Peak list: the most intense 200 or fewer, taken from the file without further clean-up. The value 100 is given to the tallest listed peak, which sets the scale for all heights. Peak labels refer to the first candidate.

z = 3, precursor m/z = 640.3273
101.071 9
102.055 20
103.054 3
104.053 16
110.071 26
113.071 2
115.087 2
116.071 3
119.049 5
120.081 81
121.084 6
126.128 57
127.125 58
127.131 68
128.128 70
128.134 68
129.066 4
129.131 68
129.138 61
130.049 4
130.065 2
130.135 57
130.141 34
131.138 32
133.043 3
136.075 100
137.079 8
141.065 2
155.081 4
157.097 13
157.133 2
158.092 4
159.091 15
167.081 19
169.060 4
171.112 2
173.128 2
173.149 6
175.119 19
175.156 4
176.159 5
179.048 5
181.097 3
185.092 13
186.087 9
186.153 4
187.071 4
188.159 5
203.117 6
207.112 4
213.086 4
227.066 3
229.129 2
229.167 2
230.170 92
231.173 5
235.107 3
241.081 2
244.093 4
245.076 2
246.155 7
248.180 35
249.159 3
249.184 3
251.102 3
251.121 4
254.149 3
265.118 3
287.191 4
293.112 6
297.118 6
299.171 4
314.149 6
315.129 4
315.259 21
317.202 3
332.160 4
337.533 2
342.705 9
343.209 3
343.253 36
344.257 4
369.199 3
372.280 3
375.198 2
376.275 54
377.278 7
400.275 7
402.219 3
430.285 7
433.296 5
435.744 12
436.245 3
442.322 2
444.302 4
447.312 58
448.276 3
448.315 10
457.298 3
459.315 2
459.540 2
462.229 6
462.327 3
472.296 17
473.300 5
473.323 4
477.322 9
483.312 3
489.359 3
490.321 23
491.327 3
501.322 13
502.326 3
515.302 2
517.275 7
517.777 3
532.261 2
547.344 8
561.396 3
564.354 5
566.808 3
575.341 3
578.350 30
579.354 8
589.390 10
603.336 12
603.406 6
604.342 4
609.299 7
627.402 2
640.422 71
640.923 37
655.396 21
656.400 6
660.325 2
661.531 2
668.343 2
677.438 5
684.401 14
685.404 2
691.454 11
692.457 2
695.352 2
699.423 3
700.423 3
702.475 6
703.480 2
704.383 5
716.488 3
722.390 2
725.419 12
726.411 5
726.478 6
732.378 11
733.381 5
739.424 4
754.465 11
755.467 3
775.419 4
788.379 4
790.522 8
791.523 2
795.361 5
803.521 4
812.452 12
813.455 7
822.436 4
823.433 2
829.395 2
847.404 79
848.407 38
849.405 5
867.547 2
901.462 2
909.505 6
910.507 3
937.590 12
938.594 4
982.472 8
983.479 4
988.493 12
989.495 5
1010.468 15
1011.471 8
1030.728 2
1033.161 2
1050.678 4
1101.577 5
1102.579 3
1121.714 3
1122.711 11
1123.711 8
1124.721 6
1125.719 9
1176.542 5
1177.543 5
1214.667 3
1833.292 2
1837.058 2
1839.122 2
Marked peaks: y1 +K[TMT6plex] (376.275), y2 +A (447.312), y3 +M (578.350), y4 +F (725.419), y5 +S (812.452), y6 +P (909.505), b1 +[TMT6plex]-L (343.253), b2 +E (472.296), b3 +M (603.336), b4 +E (732.378), b5 +D (847.404), b6 +Y (1010.468), y2-17 (430.285), b5-18 (829.395), b8-18 (1176.542), a1 (315.259), a2 (444.302), a3 (575.341), a4 (704.383), a6 (982.472), int PS-28 (157.097), int PS-18 (167.081), int PS (185.092), int SF-28 (207.112), int ED-18 (227.066), int SF (235.107), int ED (245.076), int PSF-18 (314.149), int PSF (332.160), immonium E (102.055), immonium M (104.053), immonium F (120.081), immonium Y (136.075), intact tag (230.170), reporter ion (126.128), reporter ion (127.125), reporter ion (127.131), reporter ion (128.128), reporter ion (128.134), reporter ion (129.131), reporter ion (129.138), reporter ion (130.135), reporter ion (130.141), reporter ion (131.138), immonium F isotope (121.084), immonium Y isotope (137.079), intact tag isotope (231.173), b1 isotope (344.257), y1 isotope (377.278), y2 isotope (448.315), b2 isotope (473.300), y3 isotope (579.354), b3 isotope (604.342), b4 isotope (733.381), y5 isotope (813.455), b5 isotope (848.407), b5 2nd isotope (849.405), y6 isotope (910.507), a6 isotope (983.479), b6 isotope (1011.471), b8-18 isotope (1177.543)
Candidate: [TMT6plex]-LEMEDYPSFMAK[TMT6plex]
How sure: 0.99
Mods: a TMT 6/10/11-plex tag on the N-terminus and a TMT 6/10/11-plex tag on K12
Chemical formula: C81[13C]8H137N15[15N]2O25S2
Calculated monoisotopic mass: 1917.9622 Da
Precursor mass error: -1.1 ppm
Organism: Mus musculus
Precursor neutral mass: 1917.960 Da

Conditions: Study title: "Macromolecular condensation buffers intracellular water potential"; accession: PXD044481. The biological source of the sample is Mus musculus. Conditions of this sample: material: primary lung fibroblasts; tmt channels: control, hypoosmotic, hyperosmotic, low temperature, high temperature (duplicates) mixed in one run. The protease here was trypsin. Fragmentation: HCD; instrument: Q Exactive.